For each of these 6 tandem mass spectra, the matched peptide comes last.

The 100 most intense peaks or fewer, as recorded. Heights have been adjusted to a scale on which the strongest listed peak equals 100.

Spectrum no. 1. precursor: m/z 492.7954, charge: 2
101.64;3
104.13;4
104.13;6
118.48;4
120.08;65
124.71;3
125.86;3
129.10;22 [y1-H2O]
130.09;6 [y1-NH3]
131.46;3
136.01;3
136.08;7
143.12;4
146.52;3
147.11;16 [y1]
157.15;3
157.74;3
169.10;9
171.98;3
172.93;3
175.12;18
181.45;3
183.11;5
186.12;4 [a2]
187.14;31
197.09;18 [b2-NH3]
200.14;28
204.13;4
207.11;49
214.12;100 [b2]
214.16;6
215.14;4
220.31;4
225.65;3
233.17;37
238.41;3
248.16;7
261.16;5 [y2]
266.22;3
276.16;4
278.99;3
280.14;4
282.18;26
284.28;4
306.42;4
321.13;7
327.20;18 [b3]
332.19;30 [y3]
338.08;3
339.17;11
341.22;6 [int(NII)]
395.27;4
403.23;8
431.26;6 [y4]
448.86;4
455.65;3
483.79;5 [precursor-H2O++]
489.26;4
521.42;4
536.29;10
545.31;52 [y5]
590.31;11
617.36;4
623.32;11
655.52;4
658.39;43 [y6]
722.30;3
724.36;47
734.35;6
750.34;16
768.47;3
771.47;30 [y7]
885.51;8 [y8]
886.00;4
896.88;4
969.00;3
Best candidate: VNIINVANK (almost certain)
Share of listed intensity explained: 40% | Bonds covered: 8 of 8 | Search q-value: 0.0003 | Measured neutral mass: 983.576 Da

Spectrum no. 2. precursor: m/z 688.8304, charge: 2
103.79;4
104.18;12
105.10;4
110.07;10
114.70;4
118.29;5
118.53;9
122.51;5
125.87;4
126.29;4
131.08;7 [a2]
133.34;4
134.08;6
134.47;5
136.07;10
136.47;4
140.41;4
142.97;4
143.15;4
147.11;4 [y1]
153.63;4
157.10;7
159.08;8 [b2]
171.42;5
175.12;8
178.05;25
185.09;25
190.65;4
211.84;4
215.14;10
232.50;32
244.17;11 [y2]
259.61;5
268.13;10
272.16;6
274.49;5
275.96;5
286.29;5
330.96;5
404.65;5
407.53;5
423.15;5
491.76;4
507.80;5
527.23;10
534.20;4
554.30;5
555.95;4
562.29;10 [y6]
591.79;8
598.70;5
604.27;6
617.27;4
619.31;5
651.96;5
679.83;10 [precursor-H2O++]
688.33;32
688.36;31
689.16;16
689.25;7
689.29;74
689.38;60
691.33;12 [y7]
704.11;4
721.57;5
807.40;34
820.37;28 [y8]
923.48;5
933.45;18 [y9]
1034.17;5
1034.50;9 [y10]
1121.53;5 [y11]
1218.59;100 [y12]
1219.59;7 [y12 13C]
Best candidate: GTPSTLEEGSSSPK (almost certain)
Share of listed intensity explained: 27% | Bonds covered: 9 of 13 | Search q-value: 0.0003 | Measured neutral mass: 1375.646 Da

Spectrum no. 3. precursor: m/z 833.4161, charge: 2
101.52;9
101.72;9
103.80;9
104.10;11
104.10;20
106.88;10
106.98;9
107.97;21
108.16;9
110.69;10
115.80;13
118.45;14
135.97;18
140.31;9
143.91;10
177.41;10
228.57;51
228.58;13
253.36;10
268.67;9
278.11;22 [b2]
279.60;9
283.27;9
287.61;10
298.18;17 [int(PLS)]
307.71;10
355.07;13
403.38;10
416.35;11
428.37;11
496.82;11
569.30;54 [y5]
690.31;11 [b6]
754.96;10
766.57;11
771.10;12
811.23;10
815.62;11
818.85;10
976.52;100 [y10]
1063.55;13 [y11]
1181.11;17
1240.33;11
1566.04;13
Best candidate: NYDPLSPAPAAPPAER (highly likely)
Share of listed intensity explained: 31% | Bonds covered: 4 of 15 | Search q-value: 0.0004 | Measured neutral mass: 1664.818 Da

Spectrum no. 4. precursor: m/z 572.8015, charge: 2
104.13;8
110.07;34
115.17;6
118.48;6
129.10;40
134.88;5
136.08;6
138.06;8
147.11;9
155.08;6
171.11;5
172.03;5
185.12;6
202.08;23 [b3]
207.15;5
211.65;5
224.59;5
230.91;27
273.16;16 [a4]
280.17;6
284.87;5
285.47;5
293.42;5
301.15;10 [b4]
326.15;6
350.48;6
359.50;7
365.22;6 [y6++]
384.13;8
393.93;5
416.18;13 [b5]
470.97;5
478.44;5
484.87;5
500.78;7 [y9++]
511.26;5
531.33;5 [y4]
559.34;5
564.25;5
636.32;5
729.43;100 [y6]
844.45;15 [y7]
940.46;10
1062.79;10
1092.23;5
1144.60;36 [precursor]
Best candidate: SGGVDPTVKER (almost certain)
Share of listed intensity explained: 44% | Bonds covered: 5 of 10 | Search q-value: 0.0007 | Measured neutral mass: 1143.588 Da

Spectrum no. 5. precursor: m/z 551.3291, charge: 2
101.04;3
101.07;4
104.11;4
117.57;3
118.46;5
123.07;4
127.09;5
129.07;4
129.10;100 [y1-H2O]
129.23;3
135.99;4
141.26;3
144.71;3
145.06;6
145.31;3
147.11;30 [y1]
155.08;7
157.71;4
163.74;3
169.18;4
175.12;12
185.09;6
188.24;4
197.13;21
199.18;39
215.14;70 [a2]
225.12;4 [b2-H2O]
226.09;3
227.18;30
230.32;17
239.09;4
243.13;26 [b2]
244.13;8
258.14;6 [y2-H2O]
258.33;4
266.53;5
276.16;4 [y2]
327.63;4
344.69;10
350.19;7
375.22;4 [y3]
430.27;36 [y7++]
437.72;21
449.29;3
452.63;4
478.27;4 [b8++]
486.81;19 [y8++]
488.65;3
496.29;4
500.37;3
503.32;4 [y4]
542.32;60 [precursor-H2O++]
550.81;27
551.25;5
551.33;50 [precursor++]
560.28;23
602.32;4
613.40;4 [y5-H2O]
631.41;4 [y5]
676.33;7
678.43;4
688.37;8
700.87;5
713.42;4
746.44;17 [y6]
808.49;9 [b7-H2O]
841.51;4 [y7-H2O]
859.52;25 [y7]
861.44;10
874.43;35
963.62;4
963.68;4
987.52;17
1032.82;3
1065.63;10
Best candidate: EILDKKVEK (almost certain)
Share of listed intensity explained: 51% | Bonds covered: 8 of 8 | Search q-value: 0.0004 | Measured neutral mass: 1100.644 Da

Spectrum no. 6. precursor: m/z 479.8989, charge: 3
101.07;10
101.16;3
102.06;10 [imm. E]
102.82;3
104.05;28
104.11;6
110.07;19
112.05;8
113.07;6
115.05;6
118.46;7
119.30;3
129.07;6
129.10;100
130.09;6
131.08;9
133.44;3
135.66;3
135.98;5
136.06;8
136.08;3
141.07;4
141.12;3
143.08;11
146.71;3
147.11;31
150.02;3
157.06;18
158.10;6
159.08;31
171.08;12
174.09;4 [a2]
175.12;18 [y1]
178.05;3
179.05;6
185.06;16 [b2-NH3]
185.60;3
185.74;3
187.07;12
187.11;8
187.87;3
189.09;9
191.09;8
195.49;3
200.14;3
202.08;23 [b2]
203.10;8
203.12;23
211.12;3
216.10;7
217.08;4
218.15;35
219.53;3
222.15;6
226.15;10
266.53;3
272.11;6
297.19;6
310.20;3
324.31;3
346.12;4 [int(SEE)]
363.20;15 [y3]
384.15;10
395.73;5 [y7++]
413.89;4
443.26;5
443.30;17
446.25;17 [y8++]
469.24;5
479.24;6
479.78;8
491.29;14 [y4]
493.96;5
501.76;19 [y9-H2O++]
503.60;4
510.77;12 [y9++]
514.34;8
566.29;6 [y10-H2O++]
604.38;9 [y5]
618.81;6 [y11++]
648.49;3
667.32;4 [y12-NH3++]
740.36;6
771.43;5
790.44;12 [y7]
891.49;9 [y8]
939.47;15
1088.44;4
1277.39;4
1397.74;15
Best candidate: SNSEETGELKSTR (almost certain)
Share of listed intensity explained: 23% | Bonds covered: 8 of 12 | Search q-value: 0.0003 | Measured neutral mass: 1436.675 Da

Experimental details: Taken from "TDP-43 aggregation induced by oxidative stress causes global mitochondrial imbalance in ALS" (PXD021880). Taxonomy: Mus musculus. The digestion used trypsin. Source instrument: Q Exactive HF. Peaks come from MaxQuant's processed lists, in which most multiply charged fragments are given as 1+.